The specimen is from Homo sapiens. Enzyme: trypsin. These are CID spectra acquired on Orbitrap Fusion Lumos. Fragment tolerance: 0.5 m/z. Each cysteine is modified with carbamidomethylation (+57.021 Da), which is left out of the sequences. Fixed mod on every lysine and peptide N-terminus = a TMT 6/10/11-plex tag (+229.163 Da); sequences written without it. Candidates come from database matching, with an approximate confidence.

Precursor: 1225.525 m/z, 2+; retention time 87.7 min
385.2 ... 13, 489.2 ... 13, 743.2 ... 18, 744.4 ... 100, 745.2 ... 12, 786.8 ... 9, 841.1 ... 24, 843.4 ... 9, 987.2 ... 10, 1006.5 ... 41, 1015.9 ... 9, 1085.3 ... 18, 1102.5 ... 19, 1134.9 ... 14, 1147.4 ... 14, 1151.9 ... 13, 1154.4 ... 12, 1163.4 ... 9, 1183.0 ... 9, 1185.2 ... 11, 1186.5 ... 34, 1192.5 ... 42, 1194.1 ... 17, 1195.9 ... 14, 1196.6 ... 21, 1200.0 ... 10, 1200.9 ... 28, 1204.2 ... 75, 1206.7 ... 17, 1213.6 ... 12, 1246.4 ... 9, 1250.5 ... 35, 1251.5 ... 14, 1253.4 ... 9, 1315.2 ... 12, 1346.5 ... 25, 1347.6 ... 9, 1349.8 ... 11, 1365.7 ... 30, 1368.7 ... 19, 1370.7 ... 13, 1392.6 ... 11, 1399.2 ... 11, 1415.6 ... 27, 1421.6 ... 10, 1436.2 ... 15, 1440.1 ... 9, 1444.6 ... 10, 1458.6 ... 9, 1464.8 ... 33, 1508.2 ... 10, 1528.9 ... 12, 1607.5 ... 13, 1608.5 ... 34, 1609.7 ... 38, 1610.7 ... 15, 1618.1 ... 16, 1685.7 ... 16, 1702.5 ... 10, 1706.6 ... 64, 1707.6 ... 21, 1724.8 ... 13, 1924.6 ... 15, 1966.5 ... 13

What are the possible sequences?
S[Phospho]EAEDEDDEDYVPYVPLR
Confidence: firm, 99%

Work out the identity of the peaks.
m/z 385.2: y3
m/z 743.2: b5-H3PO4
m/z 744.4: y6
m/z 745.2: y6 isotope
m/z 843.4: y7
m/z 1006.5: y8
m/z 1085.3: b7
m/z 1102.5: b8-H3PO4
m/z 1250.5: y10
m/z 1251.5: y10 isotope
m/z 1346.5: b10-H3PO4
m/z 1365.7: y11
m/z 1444.6: b10
m/z 1607.5: b11
m/z 1608.5: b12-H3PO4
m/z 1609.7: y13
m/z 1610.7: y13 isotope
m/z 1706.6: b12
m/z 1707.6: b12 isotope
m/z 1724.8: y14

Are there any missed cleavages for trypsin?
Zero missed sites.

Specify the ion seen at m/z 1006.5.
At m/z 1006.5 the ion is y8, which denotes the last 8 residues (YVPYVPLR), charge 1+.

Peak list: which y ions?
y3, y6, y7, y8, y10, y11, y13 and y14.